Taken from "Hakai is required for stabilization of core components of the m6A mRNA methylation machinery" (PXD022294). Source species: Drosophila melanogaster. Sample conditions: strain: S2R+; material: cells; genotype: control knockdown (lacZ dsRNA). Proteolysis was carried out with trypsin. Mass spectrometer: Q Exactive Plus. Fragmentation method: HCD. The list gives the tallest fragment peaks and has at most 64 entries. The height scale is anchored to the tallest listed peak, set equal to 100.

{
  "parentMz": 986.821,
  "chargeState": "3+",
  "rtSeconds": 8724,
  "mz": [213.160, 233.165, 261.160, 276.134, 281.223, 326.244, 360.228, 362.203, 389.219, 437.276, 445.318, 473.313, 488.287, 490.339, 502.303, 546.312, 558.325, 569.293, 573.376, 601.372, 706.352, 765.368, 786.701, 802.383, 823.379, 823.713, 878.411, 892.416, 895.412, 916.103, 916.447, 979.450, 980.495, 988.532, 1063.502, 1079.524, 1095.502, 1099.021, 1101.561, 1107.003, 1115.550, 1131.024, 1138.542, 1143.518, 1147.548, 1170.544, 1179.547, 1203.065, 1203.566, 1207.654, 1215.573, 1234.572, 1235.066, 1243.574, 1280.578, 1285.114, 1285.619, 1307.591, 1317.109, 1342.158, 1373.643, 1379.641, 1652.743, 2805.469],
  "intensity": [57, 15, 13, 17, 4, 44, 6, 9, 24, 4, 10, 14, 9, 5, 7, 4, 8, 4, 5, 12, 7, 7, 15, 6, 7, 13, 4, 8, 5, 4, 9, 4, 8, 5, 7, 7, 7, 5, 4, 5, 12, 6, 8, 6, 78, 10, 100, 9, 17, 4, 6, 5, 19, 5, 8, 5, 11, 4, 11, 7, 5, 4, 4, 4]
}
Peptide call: LVLFQPAGTLEHADSVHYQM(ox)M(ox)PVSQK
Confidence: very high
Mods: oxidation on M20 and oxidation on M21
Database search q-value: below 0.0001
Protein match: Isoleucine--tRNA ligase, cytoplasmic (IleRS, Q8MSW0)
Stretches of unproven order: L1-V2, G8-E11, A13-S15, Y18-M21, P22-V23, S24-K26
Ion assignments: 213.160 [b2]; 233.165 [internal-LF-CO]; 261.160 [internal-LF]; 276.134 [internal-FQ]; 326.244 [b3]; 360.228 [internal-VLF]; 362.203 [y3]; 389.219 [internal-LFQ]; 445.318 [a4]; 473.313 [b4]; 488.287 [internal-VLFQ]; 558.325 [y5]; 569.293 [internal-PAGTLE]; 573.376 [a5]; 601.372 [b5]; 878.411 [y23+++]; 895.412 [y15++]; 916.103 [y24+++]; 1063.502 [y19-CH4SO++]; 1079.524 [y9-CH4SO]; 1095.502 [y19++]; 1099.021 [y20-CH4SO++]; 1131.024 [y20++]; 1143.518 [y9]; 1147.548 [y21-CH4SO++]; 1170.544 [y21-H2O++]; 1179.547 [y21++]; 1234.572 [y22-H2O++]; 1235.066 [y22-NH3++]; 1243.574 [y22++]; 1280.578 [y10]; 1285.114 [y23-CH4SO++]; 1285.619 [y23-CH4SO++ isotope]; 1317.109 [y23++]; 1373.643 [y24++]; 1379.641 [y11]; 1652.743 [y14]